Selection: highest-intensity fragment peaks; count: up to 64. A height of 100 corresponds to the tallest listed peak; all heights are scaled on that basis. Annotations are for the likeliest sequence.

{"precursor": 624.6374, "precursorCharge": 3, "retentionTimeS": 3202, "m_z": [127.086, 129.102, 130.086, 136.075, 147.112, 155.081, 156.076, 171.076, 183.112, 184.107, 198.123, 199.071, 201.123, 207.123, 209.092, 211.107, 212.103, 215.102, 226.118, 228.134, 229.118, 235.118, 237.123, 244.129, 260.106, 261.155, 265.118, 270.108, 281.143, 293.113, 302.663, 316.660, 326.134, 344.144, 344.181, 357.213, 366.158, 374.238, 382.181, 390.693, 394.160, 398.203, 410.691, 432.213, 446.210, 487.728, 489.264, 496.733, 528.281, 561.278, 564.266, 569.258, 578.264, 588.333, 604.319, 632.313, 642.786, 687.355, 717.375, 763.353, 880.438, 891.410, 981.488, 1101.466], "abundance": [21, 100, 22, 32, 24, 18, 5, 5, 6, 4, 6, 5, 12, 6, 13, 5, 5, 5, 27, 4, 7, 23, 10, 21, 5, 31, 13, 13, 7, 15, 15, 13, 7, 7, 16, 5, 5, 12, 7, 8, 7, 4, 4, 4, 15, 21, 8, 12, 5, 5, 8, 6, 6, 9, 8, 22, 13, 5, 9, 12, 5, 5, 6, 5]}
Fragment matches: y1 = 147.112 | y2 = 261.155 | y3 = 374.238 | y4 = 489.264 | y5 = 588.333 | y6 = 717.375 | y7 = 880.438 | y8 = 981.488 | b2 = 155.081 | b3 = 270.108 | b4 = 398.203 | b6 = 632.313 | b6 2+ = 316.660 | b7 = 763.353 | b7 2+ = 382.181 | b8 = 891.410 | b8 2+ = 446.210 | b9 2+ = 496.733 | b10 2+ = 578.264 | b11 2+ = 642.786 | y1-H2O = 129.102 | y1-NH3 = 130.086 | y2-NH3 = 244.129 | y3-NH3 = 357.213 | y7-NH3 2+ = 432.213 | b9-H2O 2+ = 487.728 | b10-H2O 2+ = 569.258 | a2 = 127.086 | a6 = 604.319 | internal-EV-CO = 201.123 | internal-PH-CO = 207.123 | internal-EV-H2O = 211.107 | internal-VD = 215.102 | internal-LN = 228.134 | internal-EV = 229.118 | internal-PH = 235.118 | internal-TY-CO = 237.123 | internal-MQ = 260.106 | internal-TY = 265.118 | internal-YE = 293.113 | internal-EVD-H2O = 326.134 | internal-EVD = 344.144 | internal-PHM = 366.158 | internal-TYE = 394.160 | imm Y = 136.075
Sequences that fit:
  (+26)-AGDKPHMQTYEVDLNK: 0.90
Mods: an acetaldehyde adduct on the N-terminus; Calculated monoisotopic mass: 1870.8883 Da; Error: +1.1 ppm; Intensity explained: 80%; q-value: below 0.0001; Taxon: Homo sapiens; Measured neutral mass: 1870.890 Da

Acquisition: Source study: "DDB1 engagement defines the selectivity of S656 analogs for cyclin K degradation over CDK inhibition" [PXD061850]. organism=Homo sapiens. Sample conditions: strain: OCI-AML5; material: cells. Enzyme used for proteolysis: trypsin. Instrument and fragmentation method: Q Exactive HF, HCD.